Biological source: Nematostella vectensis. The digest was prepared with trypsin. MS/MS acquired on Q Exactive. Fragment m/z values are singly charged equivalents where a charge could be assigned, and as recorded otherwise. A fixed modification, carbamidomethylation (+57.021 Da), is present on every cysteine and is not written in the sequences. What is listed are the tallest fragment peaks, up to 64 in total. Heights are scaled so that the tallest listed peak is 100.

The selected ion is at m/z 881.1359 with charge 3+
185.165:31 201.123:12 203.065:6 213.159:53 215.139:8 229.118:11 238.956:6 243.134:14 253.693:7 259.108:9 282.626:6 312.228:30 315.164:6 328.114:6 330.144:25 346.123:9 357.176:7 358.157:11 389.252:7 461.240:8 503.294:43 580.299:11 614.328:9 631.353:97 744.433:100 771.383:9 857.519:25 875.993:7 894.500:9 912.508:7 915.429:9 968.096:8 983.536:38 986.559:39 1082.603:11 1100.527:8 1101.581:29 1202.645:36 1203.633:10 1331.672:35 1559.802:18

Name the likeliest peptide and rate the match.
VLVLDEATAAVDLETDELIQNTIR
Conf.: 99%
Close rivals: none

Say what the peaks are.
- 185.165: a(2)
- 201.123: LD-28 internal
- 213.159: b(2)
- 215.139: TI internal
- 229.118: LD internal
- 243.134: LE internal
- 312.228: b(3)
- 315.164: ATAA internal
- 328.114: ETD-18 internal
- 346.123: ETD internal
- 357.176: AAVD internal
- 358.157: LDE internal
- 389.252: y(3)
- 503.294: y(4)
- 614.328: y(5)-17
- 631.353: y(5)
- 744.433: y(6)
- 771.383: y(13)-18^2
- 857.519: y(7)
- 894.500: b(9)-18
- 912.508: b(9)
- 983.536: b(10)
- 986.559: y(8)
- 1082.603: b(11)
- 1100.527: y(20)-17^2
- 1101.581: y(9)
- 1202.645: y(10)
- 1331.672: y(11)
- 1559.802: y(13)

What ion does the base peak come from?
m/z 744.433: y(6), the last 6 residues (IQNTIR), charge 1+.